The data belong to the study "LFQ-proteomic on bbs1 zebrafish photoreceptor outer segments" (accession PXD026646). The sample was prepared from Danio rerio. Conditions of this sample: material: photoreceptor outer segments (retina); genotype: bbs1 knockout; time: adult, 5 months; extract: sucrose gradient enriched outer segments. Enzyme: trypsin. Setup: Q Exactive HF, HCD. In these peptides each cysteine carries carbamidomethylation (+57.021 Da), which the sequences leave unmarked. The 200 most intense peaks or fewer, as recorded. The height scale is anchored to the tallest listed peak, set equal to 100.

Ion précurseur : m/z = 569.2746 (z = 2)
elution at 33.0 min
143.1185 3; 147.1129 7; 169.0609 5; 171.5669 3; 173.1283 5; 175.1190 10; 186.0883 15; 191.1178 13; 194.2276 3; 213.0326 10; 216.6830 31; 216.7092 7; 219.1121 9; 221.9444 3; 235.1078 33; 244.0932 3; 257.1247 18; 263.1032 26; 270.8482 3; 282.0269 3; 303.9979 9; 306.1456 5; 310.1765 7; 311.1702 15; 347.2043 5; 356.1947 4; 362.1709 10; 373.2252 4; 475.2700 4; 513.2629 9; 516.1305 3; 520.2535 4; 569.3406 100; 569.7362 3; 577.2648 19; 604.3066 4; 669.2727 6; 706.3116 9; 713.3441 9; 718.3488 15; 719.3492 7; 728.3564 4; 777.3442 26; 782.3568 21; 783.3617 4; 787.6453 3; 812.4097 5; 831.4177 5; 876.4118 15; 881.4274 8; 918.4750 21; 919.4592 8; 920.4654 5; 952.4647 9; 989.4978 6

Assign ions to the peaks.
147.1129 y1, 169.0609 b2-17, 186.0883 b2, 257.1247 b3, 310.1765 y2, 356.1947 b4, 669.2727 y5, 713.3441 b7, 782.3568 y6, 783.3617 y6 M+1, 881.4274 y7, 952.4647 y8

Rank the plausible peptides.
ANAVIDEDYK [99%]
Likely also present: FASLNEQATR (2+), giving 175.1190 y1, 219.1121 b2, 306.1456 b3, 347.2043 y3, 604.3066 y5, 718.3488 y6, 989.4978 y9